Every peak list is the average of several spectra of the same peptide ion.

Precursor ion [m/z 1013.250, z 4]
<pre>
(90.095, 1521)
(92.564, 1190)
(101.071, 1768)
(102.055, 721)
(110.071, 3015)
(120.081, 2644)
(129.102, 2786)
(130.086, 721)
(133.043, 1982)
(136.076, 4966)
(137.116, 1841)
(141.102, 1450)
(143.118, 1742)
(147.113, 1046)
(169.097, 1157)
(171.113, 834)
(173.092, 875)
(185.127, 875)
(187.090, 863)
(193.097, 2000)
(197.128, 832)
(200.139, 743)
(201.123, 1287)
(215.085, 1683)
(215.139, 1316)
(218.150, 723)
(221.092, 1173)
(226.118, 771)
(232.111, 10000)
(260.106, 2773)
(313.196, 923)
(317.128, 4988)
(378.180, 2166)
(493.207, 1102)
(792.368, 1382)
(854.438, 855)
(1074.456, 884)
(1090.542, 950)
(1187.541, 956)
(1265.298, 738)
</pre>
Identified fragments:
ion	m/z
y1 +K	147.113
y2 +A	218.150
y3 +C[+57.0215]	378.180
y4 +D	493.207
y6 +WL	792.368
b2 +C[+57.0215]V	260.106
b3 +G	317.128
y1-H2O	129.102
y1-NH3	130.086
y2-H2O	200.139
y2-NH3	201.123
a1	133.043
a2	232.111
int(GI-CO)	143.118
int(GI)	171.113
int(AI)	185.127
Q immonium	101.071
E immonium	102.055
H immonium	110.071
F immonium	120.081
Potential peptides: {"C[+57.0215]VGIQNEQLVHHDIIDAIENMKRPFKGDWLDC[+57.0215]AK": 0.60}

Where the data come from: This sample is of Escherichia coli origin. Fragmented using HCD.